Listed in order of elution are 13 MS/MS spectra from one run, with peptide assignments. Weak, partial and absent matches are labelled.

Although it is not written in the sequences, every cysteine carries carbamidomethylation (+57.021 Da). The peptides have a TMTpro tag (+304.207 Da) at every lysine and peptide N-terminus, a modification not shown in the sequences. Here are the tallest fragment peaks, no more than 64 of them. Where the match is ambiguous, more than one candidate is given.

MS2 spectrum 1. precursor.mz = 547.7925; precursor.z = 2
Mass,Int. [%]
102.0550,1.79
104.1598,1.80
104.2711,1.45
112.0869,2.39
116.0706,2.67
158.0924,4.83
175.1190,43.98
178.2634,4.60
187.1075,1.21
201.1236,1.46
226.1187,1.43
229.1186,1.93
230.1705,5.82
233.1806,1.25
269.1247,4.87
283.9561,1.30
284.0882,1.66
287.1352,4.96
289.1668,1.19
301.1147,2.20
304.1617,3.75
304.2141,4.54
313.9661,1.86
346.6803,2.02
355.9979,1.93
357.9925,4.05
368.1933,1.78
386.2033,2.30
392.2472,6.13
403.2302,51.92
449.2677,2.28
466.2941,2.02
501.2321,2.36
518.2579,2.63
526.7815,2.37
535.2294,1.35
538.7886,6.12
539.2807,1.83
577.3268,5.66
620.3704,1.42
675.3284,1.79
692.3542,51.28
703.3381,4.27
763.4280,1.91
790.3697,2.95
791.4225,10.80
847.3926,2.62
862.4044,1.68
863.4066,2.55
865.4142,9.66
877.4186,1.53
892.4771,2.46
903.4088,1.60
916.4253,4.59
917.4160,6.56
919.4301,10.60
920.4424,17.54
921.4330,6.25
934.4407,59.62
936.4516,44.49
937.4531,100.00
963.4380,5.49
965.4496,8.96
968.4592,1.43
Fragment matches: immonium E at 102.0550, immonium R-NH3 at 112.0869, y1-NH3 at 158.0924, y1 at 175.1190, y2-NH3 at 287.1352, int GQD at 301.1147, y2 at 304.1617, y3-NH3 at 386.2033, b1 at 392.2472, y3 at 403.2302, b2 at 449.2677, y4-NH3 at 501.2321, y4 at 518.2579, p-H2O++ at 538.7886, p-NH3++ at 539.2807, b3 at 577.3268, b4-NH3 at 675.3284, b4 at 692.3542, y6 at 703.3381, a5 at 763.4280, b5 at 791.4225
Potential peptides:
1. SGQDVER	high
Intensity explained: 38%; Bonds covered: 6 of 6; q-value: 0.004; Observed mass: 1093.570 Da

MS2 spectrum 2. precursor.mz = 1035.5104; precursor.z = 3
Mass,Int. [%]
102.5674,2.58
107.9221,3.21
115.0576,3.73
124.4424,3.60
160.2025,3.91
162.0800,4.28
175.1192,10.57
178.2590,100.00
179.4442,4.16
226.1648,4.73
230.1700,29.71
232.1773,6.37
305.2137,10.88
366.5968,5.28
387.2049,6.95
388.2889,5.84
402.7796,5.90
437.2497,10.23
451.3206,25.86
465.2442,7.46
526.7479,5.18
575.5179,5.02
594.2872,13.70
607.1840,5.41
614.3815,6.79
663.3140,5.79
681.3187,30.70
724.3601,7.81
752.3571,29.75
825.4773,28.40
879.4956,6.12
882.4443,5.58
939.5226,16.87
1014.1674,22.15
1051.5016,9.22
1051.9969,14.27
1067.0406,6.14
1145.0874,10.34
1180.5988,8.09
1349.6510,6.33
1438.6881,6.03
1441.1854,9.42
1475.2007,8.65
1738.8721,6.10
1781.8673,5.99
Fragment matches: y1++ at 226.1648, whole tag at 305.2137, a1 at 437.2497, y1 at 451.3206, b1 at 465.2442, b2 at 594.2872, y2 at 614.3815, b3-H2O at 663.3140, b3 at 681.3187, a4 at 724.3601, b4 at 752.3571, y4 at 825.4773, y5 at 939.5226
Potential peptides:
1. CESAP(ox)GCGVWQRPMIDNPNYK with an M+1 precursor	low
2. CESAPGCGVWQRPM(ox)IDNPNYK with an M+1 precursor	very low
3. CESAPGCGVW(ox)QRPMIDNPNYK with an M+1 precursor	very low
Observed mass: 3103.509 Da (M+1 peak)

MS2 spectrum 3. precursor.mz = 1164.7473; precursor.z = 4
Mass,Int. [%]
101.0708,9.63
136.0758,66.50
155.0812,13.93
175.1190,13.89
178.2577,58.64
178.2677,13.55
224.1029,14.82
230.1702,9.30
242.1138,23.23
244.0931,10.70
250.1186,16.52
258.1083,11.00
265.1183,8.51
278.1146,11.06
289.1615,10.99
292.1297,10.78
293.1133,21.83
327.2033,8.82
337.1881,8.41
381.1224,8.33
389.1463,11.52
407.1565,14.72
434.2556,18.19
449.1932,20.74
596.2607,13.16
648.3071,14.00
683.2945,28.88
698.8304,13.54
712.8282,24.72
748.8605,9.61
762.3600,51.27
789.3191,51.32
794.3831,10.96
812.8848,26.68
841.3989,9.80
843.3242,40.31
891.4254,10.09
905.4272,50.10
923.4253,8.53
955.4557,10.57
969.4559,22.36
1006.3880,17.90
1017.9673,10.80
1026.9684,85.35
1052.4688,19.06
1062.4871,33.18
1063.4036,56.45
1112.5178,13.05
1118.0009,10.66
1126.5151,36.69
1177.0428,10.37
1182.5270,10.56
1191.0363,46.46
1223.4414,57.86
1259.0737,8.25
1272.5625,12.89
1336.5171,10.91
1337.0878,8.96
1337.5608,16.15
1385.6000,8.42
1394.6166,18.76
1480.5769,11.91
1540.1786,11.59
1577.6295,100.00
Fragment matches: immonium Q at 101.0708, immonium Y at 136.0758, int PG at 155.0812, y1 at 175.1190, int PGS-H2O at 224.1029, int PGS at 242.1138, int QD at 244.0931, int NY-CO at 250.1186, int QE at 258.1083, int EY-CO at 265.1183, int NY at 278.1146, y2 at 289.1615, int YQ at 292.1297, int EY at 293.1133, int CGY at 381.1224, int YEN-H2O at 389.1463, int YEN at 407.1565, b1 at 434.2556, y3 at 449.1932, y4 at 596.2607, b9++ at 648.3071, y5 at 683.2945, b10++ at 712.8282, b11++ at 762.3600, y13++ at 789.3191, b5 at 794.3831, b12++ at 812.8848, b13++ at 841.3989, y6 at 843.3242, b14++ at 905.4272, b6 at 923.4253, b15++ at 969.4559, y7 at 1006.3880, b16-H2O++ at 1017.9673, b16++ at 1026.9684, b7 at 1052.4688, b17++ at 1062.4871, y8 at 1063.4036, b18-NH3++ at 1118.0009, b18++ at 1126.5151, b19-NH3++ at 1182.5270, b19++ at 1191.0363, y9 at 1223.4414, b20++ at 1272.5625, y10 at 1336.5171, b21++ at 1337.0878, b22-NH3++ at 1385.6000, y12 at 1480.5769, y13 at 1577.6295
Potential peptides:
1. EGSSEEESREVTGQQDAQEYENYQPGSLCGYCSFCNR with an M+1 precursor	medium
2. EGSSEEESREVTGQQDAQEYEN(deam)YQPGSLCGYCSFCNR	very low
Observed mass: 4654.960 Da (M+1 peak)

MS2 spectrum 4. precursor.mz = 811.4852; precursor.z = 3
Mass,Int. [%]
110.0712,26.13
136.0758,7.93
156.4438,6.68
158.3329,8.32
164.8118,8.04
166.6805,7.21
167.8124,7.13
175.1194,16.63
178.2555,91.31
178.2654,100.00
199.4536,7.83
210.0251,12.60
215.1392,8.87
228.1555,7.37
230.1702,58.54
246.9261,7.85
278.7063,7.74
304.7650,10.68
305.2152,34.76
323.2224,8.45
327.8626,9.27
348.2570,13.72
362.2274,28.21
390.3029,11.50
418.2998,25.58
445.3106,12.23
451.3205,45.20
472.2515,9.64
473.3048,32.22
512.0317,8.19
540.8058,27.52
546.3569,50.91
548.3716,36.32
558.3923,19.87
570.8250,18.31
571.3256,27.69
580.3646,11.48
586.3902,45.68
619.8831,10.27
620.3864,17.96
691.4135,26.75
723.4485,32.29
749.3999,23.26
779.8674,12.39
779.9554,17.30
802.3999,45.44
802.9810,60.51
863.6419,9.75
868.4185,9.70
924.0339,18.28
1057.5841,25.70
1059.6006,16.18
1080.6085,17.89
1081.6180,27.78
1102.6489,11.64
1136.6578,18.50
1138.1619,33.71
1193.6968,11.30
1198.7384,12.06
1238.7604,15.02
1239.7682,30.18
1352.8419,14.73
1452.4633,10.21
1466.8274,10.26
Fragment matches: immonium H at 110.0712, whole tag at 305.2152, b4++ at 362.2274, a2 at 445.3106, y1 at 451.3205, b2 at 473.3048, b7++ at 540.8058, a3 at 558.3923, y2 at 580.3646, b3 at 586.3902, y5++ at 619.8831, y5++ isotope at 620.3864, b4 at 723.4485, b7 at 1080.6085, b7 isotope at 1081.6180, b8 at 1193.6968, y5 at 1238.7604, y5 isotope at 1239.7682
Potential peptides:
1. PALHIEDLPEKEK with an M+1 precursor	high
Intensity explained: 31%; Bonds covered: 7 of 12; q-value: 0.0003; Observed mass: 2431.434 Da (M+1 peak)

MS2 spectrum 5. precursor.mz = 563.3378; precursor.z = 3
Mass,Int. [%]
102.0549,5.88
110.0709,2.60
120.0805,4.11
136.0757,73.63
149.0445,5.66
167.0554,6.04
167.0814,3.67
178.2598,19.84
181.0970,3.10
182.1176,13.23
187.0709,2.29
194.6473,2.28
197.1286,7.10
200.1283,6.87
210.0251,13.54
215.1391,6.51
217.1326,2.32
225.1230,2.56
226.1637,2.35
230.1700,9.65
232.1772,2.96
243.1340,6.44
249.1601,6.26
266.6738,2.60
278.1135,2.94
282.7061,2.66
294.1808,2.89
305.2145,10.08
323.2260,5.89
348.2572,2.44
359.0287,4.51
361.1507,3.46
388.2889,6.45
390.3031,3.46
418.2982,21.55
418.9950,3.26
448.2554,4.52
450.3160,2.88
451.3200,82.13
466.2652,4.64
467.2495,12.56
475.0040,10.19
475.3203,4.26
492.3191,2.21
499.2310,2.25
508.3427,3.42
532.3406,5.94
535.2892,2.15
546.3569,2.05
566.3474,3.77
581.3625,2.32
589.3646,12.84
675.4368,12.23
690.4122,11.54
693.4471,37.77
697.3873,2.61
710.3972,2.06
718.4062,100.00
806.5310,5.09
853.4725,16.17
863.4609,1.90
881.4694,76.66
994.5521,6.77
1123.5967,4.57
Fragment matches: immonium E at 102.0549, immonium Y at 136.0757, int GE at 187.0709, int IE-CO at 215.1391, int IE-H2O at 225.1230, y1++ at 226.1637, int IE at 243.1340, y2++ at 282.7061, whole tag at 305.2145, a1 at 390.3031, b1 at 418.2982, y1 at 451.3200, b2 at 475.3203, b3 at 532.3406, b4 at 589.3646, y3-H2O at 675.4368, a5 at 690.4122, y3 at 693.4471, b5 at 718.4062, y4 at 806.5310, a6 at 853.4725, b6-H2O at 863.4609, b6 at 881.4694, b7 at 994.5521, b8 at 1123.5967
Potential peptides:
1. IGGGEYIELK with an M+1 precursor	high
Intensity explained: 72%; Bonds covered: 9 of 9; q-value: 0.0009; Observed mass: 1686.992 Da (M+1 peak)

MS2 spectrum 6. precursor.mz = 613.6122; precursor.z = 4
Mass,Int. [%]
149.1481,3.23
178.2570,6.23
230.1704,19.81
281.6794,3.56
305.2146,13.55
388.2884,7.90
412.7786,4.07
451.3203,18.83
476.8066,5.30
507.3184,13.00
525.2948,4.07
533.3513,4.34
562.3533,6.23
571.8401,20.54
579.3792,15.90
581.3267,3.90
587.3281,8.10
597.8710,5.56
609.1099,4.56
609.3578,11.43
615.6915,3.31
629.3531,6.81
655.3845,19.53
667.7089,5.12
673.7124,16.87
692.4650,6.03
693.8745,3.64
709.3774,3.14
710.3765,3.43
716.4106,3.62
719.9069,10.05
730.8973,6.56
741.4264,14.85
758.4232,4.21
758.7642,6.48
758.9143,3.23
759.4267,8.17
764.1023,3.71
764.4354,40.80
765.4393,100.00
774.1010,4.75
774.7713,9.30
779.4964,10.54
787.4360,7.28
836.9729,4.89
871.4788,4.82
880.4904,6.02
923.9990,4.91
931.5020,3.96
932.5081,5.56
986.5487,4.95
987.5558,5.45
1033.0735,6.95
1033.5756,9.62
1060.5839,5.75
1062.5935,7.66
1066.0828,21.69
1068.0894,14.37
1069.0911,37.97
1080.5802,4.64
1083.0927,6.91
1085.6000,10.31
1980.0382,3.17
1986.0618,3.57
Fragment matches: y2-NH3++ at 281.6794, whole tag at 305.2146, b2++ at 412.7786, y1 at 451.3203, b3++ at 476.8066, b4++ at 533.3513, y2-NH3 at 562.3533, y7++ at 571.8401, y2 at 579.3792, b5++ at 597.8710, p-H2O++++ at 609.1099, p-NH3++++ at 609.3578, y8++ at 629.3531, b6++ at 655.3845, y3 at 692.4650, y9++ at 693.8745, b7++ at 730.8973, y4 at 779.4964, b8++ at 787.4360, b9++ at 836.9729, b10-H2O++ at 871.4788, b10++ at 880.4904
Potential peptides:
1. SKQLEDELVSLQK with a sodium ion in place of a proton (+21.982 Da) (unlocalised)	fairly high
Observed mass: 2450.420 Da

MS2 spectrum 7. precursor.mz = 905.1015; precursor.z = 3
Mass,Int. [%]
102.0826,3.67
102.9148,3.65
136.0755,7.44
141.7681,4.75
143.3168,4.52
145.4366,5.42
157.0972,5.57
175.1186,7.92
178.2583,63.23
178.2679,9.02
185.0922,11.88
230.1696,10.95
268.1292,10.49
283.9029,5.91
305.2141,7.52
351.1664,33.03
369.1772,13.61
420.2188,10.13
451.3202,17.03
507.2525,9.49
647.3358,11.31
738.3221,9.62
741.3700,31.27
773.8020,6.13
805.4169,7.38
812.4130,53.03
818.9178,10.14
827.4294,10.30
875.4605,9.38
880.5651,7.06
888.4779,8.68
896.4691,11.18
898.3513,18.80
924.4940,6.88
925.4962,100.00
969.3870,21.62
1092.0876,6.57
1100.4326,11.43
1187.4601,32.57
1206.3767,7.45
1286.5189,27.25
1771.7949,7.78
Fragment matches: immonium Y at 136.0755, y1 at 175.1186, whole tag at 305.2141, y4 at 420.2188, y5 at 507.2525, y7 at 738.3221, b4 at 741.3700, b5 at 812.4130, y8 at 898.3513, b6 at 925.4962, y9 at 969.3870, y10 at 1100.4326, y11 at 1187.4601, y12 at 1286.5189
Potential peptides:
1. SAYDALP(ox)STTVVSMACCASGSTR with an M+1 precursor	fairly high
Intensity explained: 53%; Bonds covered: 12 of 22; Observed mass: 2712.283 Da (M+1 peak)

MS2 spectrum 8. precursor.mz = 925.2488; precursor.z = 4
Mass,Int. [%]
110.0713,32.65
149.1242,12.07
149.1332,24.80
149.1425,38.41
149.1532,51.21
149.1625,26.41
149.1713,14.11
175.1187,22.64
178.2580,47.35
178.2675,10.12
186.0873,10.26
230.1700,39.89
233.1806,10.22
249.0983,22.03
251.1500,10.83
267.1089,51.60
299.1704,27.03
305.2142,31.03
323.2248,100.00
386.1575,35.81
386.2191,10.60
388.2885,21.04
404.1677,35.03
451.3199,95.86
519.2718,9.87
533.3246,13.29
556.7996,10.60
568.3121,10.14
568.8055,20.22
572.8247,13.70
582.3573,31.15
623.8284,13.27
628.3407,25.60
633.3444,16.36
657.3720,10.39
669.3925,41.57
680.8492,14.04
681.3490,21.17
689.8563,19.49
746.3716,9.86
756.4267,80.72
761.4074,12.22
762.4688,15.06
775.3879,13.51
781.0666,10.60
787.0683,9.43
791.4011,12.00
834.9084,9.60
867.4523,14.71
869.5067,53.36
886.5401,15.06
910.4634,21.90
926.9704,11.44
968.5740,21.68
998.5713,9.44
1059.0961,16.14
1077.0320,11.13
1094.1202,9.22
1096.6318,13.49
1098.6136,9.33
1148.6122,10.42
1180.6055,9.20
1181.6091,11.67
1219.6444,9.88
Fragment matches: immonium H at 110.0713, whole tag at 305.2142, y1 at 451.3199, b6++ at 519.2718, b7++ at 568.8055, y2 at 582.3573, b8-H2O++ at 623.8284, y3 at 669.3925, b9-H2O++ at 680.8492, b9-NH3++ at 681.3490, b9++ at 689.8563, b10-H2O++ at 746.3716, y4 at 756.4267, b17+++ at 867.4523, y5 at 869.5067, y6 at 968.5740, y14++ at 1094.1202, y7 at 1096.6318
Potential peptides:
1. EHHLSEVQNMASEEKLEQVLSSMK with an M+2 precursor	fairly high
Intensity explained: 36%; Bonds covered: 11 of 23; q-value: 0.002; Observed mass: 3696.966 Da (M+2 peak)

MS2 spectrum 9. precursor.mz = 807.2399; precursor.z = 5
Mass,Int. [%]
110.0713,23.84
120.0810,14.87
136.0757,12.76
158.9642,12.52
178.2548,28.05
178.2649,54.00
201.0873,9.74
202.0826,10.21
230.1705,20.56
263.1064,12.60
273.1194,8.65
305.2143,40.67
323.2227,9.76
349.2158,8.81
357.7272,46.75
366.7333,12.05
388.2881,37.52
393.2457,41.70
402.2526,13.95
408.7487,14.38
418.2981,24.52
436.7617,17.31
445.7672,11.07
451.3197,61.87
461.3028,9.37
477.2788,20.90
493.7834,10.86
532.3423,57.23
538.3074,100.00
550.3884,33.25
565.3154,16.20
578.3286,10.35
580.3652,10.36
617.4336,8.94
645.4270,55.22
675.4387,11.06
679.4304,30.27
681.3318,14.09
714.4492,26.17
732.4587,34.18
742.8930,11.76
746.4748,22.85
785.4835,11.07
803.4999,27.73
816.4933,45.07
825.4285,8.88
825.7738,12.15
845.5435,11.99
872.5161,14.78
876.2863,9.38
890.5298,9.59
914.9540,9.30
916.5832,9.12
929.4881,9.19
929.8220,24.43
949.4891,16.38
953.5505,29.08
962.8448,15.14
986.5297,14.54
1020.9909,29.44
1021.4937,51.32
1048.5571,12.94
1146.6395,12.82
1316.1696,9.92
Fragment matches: immonium H at 110.0713, int AE at 201.0873, int SN at 202.0826, int ASN at 273.1194, whole tag at 305.2143, y4++ at 408.7487, b1 at 418.2981, y1 at 451.3197, y5++ at 477.2788, b2 at 532.3423, y2 at 550.3884, a3 at 617.4336, b3 at 645.4270, int ELK at 675.4387, y3 at 679.4304, b4-H2O at 714.4492, b4 at 732.4587, int AELK at 746.4748, b5-H2O at 785.4835, b5 at 803.4999, y4 at 816.4933, b6-H2O at 872.5161, b6 at 890.5298, y12++ at 914.9540, y18+++ at 929.4881, y18+++ isotope at 929.8220, y5 at 953.5505, y14++ at 1020.9909, y14++ isotope at 1021.4937, b9 at 1146.6395
Potential peptides:
1. LNLSASNAAVAELKPDCCIDDVIHHEVK with an M+1 precursor	high
Intensity explained: 54%; Bonds covered: 15 of 27; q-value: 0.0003; Observed mass: 4031.163 Da (M+1 peak)

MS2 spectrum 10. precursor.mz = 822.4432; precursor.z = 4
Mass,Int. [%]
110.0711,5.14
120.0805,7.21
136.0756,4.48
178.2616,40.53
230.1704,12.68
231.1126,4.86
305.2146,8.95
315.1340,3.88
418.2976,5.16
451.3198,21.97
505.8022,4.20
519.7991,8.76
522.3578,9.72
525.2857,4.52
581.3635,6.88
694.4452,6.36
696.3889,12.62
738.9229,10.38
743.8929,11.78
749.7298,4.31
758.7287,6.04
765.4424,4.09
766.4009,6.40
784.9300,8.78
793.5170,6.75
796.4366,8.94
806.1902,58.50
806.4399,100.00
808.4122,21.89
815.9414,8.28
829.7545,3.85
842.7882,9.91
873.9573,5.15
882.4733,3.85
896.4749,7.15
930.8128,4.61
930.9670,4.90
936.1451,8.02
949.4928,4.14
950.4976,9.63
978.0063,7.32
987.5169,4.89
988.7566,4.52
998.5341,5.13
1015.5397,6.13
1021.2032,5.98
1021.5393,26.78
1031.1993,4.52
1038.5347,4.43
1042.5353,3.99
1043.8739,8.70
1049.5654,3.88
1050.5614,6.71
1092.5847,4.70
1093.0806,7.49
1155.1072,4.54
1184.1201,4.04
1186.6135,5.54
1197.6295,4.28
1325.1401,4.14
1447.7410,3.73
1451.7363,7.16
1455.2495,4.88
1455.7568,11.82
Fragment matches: immonium Y at 136.0756, whole tag at 305.2146, y1 at 451.3198, b6++ at 519.7991, y2 at 522.3578, b2 at 581.3635, b3 at 696.3889, b10++ at 738.9229, b16+++ at 758.7287, b11++ at 796.4366, p-CH4SO++++ at 806.1902, p-CH4SO++++ isotope at 806.4399, b13++ at 896.4749, b14++ at 978.0063
Potential peptides:
1. YLDSVRPLLDDEAYYRM(ox)ETLAK with an M+1 precursor	high
Intensity explained: 42%; Bonds covered: 10 of 21; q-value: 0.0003; Observed mass: 3285.744 Da (M+1 peak)

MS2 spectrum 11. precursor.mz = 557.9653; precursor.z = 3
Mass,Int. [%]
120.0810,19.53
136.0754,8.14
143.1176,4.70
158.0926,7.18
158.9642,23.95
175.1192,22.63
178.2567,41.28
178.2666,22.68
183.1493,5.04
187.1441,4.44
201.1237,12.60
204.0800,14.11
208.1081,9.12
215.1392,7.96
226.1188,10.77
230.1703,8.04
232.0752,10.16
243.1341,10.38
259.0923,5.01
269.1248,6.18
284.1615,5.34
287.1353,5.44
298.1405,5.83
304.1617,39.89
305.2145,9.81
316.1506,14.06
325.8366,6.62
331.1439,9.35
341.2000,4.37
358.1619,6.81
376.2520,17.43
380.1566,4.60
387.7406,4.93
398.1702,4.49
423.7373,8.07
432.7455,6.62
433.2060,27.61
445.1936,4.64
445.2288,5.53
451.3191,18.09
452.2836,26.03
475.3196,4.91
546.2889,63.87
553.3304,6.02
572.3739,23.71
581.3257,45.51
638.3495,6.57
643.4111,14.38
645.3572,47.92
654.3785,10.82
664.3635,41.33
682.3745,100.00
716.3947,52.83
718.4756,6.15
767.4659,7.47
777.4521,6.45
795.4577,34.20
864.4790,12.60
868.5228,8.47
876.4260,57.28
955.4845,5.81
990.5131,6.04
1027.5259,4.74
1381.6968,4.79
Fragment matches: immonium F at 120.0810, y1-NH3 at 158.0926, y1 at 175.1192, int TL-CO at 187.1441, int CA-CO at 204.0800, int TL at 215.1392, int CA at 232.0752, int LE at 243.1341, int EE at 259.0923, y2-NH3 at 287.1353, y2 at 304.1617, whole tag at 305.2145, int CAV at 331.1439, y3 at 433.2060, b1 at 452.2836, y4 at 546.2889, a2 at 553.3304, b2 at 581.3257, y5 at 645.3572, a3 at 654.3785, b3-H2O at 664.3635, b3 at 682.3745, y6 at 716.3947, a4 at 767.4659, b4-H2O at 777.4521, b4 at 795.4577, y7 at 876.4260, b5 at 955.4845
Potential peptides:
1. FETLCAVLEER with an M+1 precursor	high
Intensity explained: 66%; Bonds covered: 10 of 10; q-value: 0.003; Observed mass: 1670.874 Da (M+1 peak)

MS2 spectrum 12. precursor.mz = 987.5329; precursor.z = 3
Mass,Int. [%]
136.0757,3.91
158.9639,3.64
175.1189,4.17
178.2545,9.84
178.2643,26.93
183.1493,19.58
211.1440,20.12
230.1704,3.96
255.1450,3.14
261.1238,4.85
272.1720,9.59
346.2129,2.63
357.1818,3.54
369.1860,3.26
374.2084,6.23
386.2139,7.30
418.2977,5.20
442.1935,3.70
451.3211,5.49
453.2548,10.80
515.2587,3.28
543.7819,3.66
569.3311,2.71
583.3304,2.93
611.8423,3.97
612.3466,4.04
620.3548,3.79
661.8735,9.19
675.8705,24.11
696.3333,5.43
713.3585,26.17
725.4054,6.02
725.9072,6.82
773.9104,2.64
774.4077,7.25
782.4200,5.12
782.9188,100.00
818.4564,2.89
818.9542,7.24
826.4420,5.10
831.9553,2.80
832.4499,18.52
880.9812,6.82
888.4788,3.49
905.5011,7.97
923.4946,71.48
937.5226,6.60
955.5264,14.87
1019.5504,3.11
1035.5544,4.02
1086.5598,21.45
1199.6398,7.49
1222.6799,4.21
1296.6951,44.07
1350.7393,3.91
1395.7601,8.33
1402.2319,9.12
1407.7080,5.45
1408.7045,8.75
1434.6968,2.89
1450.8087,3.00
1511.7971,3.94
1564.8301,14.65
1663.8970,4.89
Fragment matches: immonium Y at 136.0757, y1 at 175.1189, int PL-CO at 183.1493, int PL at 211.1440, y2-NH3 at 255.1450, int YP at 261.1238, y2 at 272.1720, y6++ at 357.1818, y3-NH3 at 369.1860, int PLY at 374.2084, y3 at 386.2139, b1 at 418.2977, int PTEN at 442.1935, b5++ at 453.2548, y4 at 515.2587, y9++ at 543.7819, b7++ at 583.3304, b8++ at 611.8423, b8++ isotope at 612.3466, b9++ at 675.8705, y6-NH3 at 696.3333, y6 at 713.3585, b10++ at 725.4054, b10++ isotope at 725.9072, b11-H2O++ at 773.9104, b11-NH3++ at 774.4077, b11++ at 782.9188, y7 at 826.4420, b12++ at 832.4499, b13++ at 880.9812, b5-NH3 at 888.4788, b5 at 905.5011, y8 at 923.4946, b14++ at 937.5226, y9 at 1086.5598, y10 at 1199.6398, b8 at 1222.6799, y11 at 1296.6951, b9 at 1350.7393, y12 at 1395.7601, b11 at 1564.8301, b12 at 1663.8970
Potential peptides:
1. LTRDDFLGQVDVPLYPLPTENPR with an M+1 precursor	high
Intensity explained: 79%; Bonds covered: 17 of 22; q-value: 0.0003; Observed mass: 2959.577 Da (M+1 peak)

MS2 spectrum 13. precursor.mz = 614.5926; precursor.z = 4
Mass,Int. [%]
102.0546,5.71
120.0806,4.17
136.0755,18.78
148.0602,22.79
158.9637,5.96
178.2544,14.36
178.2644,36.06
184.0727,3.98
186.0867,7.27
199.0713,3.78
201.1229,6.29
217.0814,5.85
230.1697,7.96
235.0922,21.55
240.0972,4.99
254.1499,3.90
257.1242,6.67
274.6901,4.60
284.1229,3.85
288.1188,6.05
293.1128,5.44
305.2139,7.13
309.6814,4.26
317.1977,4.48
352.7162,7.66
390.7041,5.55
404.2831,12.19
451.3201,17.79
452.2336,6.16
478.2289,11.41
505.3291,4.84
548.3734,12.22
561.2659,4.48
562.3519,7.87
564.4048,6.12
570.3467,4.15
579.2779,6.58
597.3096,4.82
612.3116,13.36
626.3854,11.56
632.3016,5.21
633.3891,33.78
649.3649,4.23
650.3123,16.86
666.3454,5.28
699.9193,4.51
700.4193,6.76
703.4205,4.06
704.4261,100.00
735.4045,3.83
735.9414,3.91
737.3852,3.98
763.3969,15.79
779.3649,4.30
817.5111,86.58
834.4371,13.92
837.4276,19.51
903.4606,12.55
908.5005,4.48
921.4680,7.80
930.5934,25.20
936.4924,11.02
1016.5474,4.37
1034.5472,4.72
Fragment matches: immonium E at 102.0546, y1 at 148.0602, int GQ at 186.0867, int SL at 201.1229, y2-H2O at 217.0814, y2 at 235.0922, int GQA at 257.1242, int PGE at 284.1229, y3-H2O at 288.1188, whole tag at 305.2139, b1 at 404.2831, int PPPGE at 478.2289, b2 at 505.3291, b3 at 562.3519, int PPPGET at 579.2779, b4 at 633.3891, b5 at 704.4261, b6 at 817.5111, b7 at 930.5934
Potential peptides:
1. VTGAALIPPPGETALASLGQASE with an M+1 precursor	fairly high
Intensity explained: 51%; Bonds covered: 9 of 22; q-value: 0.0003; Observed mass: 2454.341 Da (M+1 peak)

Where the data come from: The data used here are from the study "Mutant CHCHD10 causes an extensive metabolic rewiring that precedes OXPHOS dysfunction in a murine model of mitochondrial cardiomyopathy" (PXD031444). The sample derives from Mus musculus. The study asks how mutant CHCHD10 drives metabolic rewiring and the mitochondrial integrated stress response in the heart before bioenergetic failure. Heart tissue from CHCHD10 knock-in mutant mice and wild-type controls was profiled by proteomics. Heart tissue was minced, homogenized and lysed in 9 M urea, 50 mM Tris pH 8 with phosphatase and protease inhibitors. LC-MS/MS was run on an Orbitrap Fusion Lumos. Conditions of this sample: material: heart. The proteins were cleaved with trypsin. Fragmentation was carried out by HCD, with Orbitrap Fusion Lumos as the instrument.